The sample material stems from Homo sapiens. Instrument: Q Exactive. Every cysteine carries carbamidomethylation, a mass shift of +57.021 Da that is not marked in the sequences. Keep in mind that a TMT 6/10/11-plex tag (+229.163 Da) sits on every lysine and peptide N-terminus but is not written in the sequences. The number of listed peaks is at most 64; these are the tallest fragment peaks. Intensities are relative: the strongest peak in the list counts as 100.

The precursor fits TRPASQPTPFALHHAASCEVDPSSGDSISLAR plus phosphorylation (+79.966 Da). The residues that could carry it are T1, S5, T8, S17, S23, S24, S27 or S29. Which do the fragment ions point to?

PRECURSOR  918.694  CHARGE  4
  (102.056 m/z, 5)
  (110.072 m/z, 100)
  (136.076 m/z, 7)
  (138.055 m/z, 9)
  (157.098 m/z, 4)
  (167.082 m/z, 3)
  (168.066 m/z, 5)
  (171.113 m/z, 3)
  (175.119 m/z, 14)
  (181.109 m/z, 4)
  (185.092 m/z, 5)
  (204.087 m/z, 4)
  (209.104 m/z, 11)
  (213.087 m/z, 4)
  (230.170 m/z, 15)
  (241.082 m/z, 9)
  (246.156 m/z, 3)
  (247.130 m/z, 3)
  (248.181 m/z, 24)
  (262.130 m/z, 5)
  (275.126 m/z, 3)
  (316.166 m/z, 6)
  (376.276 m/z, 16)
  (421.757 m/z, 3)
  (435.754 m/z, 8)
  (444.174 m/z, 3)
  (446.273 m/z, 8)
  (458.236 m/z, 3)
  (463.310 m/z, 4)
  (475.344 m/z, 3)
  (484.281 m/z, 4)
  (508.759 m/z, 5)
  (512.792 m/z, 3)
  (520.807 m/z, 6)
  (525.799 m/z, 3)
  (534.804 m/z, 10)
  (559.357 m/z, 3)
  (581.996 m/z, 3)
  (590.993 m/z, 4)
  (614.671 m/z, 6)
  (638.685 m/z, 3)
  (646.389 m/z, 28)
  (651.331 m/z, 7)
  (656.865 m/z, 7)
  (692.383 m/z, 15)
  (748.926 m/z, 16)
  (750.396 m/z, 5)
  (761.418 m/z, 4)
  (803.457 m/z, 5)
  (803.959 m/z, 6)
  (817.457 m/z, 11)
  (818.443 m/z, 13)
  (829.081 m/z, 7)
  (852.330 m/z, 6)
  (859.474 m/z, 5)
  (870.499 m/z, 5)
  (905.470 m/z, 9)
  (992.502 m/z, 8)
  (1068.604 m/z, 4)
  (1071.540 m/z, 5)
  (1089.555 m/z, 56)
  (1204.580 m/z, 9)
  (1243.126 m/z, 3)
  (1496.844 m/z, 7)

S17 bears the modification, and the peptide is TRPASQPTPFALHHAAS(ph)CEVDPSSGDSISLAR. The modification must be on S17, not on S23, to fit y(10) at 992.502, y(11) at 1089.555 and y(12) at 1204.580. The signal assigned to y(9) at 905.470, y(11) at 1089.555 and y(12) at 1204.580 is compatible with S17 and not with S24. It is S17, and not T8, that fits b(11)²⁺ at 692.383, b(12)²⁺ at 748.926 and b(13)²⁺ at 817.457.

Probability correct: 99%
Peak identities: 175.119 (y(1)) | 246.156 (y(2)) | 446.273 (y(4)) | 559.357 (y(5)) | 646.389 (y(6)) | 761.418 (y(7)) | 818.443 (y(8)) | 905.470 (y(9)) | 992.502 (y(10)) | 1089.555 (y(11)) | 1204.580 (y(12)) | 870.499 (b(6)) | 435.754 (b(6)²⁺) | 484.281 (b(7)²⁺) | 1068.604 (b(8)) | 534.804 (b(8)²⁺) | 656.865 (b(10)²⁺) | 692.383 (b(11)²⁺) | 1496.844 (b(12)) | 748.926 (b(12)²⁺) | 817.457 (b(13)²⁺) | 590.993 (b(14)³⁺) | 614.671 (b(15)³⁺) | 1071.540 (y(11)-H2O) | 525.799 (b(8)-H2O²⁺) | 1243.126 (b(21)-H3PO4²⁺) | 157.098 (int(PS-CO)) | 167.082 (int(PS-H2O)) | 181.109 (int(HA-CO)) | 185.092 (int(PS)) | 209.104 (int(HA)) | 213.087 (int(DP)) | 247.130 (int(HH-CO)) | 275.126 (int(HH)) | 316.166 (int(PFA)) | 444.174 (int(PSSGD)) | 102.056 (immonium E) | 110.072 (immonium H) | 230.170 (intact tag)